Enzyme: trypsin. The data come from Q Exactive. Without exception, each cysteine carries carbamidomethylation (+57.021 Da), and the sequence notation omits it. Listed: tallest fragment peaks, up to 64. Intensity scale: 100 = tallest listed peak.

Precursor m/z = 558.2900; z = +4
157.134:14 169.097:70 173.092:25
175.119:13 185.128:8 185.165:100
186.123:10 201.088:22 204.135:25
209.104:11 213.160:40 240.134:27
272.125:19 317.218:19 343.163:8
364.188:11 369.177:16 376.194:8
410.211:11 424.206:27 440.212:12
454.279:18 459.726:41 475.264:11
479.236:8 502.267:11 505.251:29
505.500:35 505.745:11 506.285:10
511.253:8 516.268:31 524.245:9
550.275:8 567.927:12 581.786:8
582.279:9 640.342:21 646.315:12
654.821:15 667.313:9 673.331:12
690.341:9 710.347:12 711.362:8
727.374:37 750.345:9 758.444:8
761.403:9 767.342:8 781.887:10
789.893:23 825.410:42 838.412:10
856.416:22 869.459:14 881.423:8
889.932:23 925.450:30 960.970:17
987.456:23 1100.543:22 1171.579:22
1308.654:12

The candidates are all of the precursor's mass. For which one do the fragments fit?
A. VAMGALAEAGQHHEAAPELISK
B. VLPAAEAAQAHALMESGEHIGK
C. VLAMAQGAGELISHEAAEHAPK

VLPAAEAAQAHALMESGEHIGK, labeled B.

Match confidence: confident
Explained peaks: 204.135 y2+, 317.218 y3+, 454.279 y4+, 640.342 y6+, 727.374 y7+, 364.188 y7++, 856.416 y8+, 987.456 y9+, 1100.543 y10+, 1171.579 y11+, 654.821 y12++, 690.341 y13++, 789.893 y15++, 825.410 y16++, 889.932 y17++, 925.450 y18++, 960.970 y19++, 673.331 y20+++, 505.251 y20++++, 213.160 b2+, 186.123 y2-H2O+, 710.347 y7-NH3+, 838.412 y8-H2O+, 646.315 y12-NH3++, 881.423 y17-NH3++, 185.165 a2+, 157.134 internal AL-CO, 169.097 internal PA, 173.092 internal AE-CO, 185.128 internal AL, 201.088 internal AE, 209.104 internal AH, 240.134 internal PAA, 272.125 internal AAE, 343.163 internal AAEA, 369.177 internal PAAE, 440.212 internal PAAEA, 511.253 internal PAAEAA, 505.500 y20++++ isotope